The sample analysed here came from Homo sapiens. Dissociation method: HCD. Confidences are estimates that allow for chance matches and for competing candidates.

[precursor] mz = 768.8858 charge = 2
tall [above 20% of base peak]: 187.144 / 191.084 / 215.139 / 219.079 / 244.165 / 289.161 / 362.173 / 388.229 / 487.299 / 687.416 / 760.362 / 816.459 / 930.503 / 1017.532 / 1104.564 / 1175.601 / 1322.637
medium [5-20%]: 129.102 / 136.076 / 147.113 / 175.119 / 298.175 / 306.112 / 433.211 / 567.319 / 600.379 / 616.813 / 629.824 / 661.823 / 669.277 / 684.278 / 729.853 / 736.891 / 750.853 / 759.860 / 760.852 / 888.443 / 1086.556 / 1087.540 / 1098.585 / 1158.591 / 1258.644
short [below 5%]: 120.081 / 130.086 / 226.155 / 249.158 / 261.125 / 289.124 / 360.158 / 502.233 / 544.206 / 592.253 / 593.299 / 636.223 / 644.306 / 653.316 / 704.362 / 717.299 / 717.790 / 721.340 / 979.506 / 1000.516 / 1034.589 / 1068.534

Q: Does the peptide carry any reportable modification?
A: Yes: oxidation on M3.

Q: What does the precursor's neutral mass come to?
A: Result 1535.757 Da; calc: (m/z − 1.00728) × 2.

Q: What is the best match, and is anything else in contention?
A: {"TIM(+15.99)ASSNESLVVNR": 0.99}

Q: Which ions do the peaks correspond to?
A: y10 1104.564; y11 1175.601; y9 1017.532; a2 187.144; y8 930.503; y3 388.229; y6 687.416; internal-M(+15.99)A 219.079; y12 1322.637; b2 215.139; b3 362.173; y4 487.299; y7 816.459; y2 289.161; internal-M(+15.99)A-CO 191.084; y1 175.119; y12-CH4SO 1258.644; precursor-CH4SO++ 736.891; y5 600.379; y12-CH4SO++ 629.824; y12++ 661.823; y10-NH3 1087.540; internal-M(+15.99)AS 306.112; b4 433.211; b3-CH4SO 298.175; y10-H2O 1086.556; b5-H2O 502.233; internal-IM(+15.99) 261.125

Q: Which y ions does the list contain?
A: y1, y2, y3, y4, y5, y6, y7, y8, y9, y10, y11 and y12.

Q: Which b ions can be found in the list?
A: b2, b3 and b4.

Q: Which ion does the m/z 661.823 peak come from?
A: Assignment for m/z 661.823: y12++, i.e. the last 12 residues (MASSNESLVVNR), charge 2+.